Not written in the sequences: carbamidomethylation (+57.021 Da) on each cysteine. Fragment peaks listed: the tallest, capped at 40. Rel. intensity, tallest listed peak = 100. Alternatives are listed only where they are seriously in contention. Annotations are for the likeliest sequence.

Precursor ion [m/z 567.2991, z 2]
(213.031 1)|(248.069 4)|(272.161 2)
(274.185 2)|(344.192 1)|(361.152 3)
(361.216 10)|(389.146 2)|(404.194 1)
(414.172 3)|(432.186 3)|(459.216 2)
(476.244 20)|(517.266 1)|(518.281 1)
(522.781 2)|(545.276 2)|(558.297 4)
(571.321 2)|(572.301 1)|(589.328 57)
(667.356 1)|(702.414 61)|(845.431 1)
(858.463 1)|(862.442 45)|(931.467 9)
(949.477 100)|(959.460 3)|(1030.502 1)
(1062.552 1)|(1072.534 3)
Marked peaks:
ion	m/z
y2 +VR	274.185
y3 +S	361.216
y4 +D	476.244
y5 +L	589.328
y6 +L	702.414
y7 +C	862.442
y8 +S	949.477
y9 +L	1062.552
b3 +ALS	272.161
b4 +C	432.186
b5 +L	545.276
y3-NH3	344.192
y4-NH3	459.216
y5-H2O	571.321
y5-NH3	572.301
y7-NH3	845.431
y8-H2O	931.467
y9-H2O^2+	522.781
a4	404.194
precursor-H2O^2+	558.297
internal SC	248.069
internal LSC	361.152
Peptide call: ALSCLLDSVR
Posterior probability: 99%
Competing matches: none
Mods: only the fixed ones | Formula: C47H84N14O16S | Mass error: -6.5 ppm | Protein: Outer dense fiber protein 1 (Odf1, Q61999) | Observed mass: 1132.584 Da | Peptide ends: one end was not made by the enzyme

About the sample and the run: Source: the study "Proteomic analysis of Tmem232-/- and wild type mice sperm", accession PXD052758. organism=Mus musculus. Sample conditions: material: sperm from caudal epididymis; time: 8 weeks old; multiplexed genotypes: Tmem232 knockout and wild type. Proteins were cut into peptides with trypsin. Data were collected on timsTOF Pro. These are deconvoluted peaks, so an ion of higher charge, the precursor included, can appear at its 1+ m/z.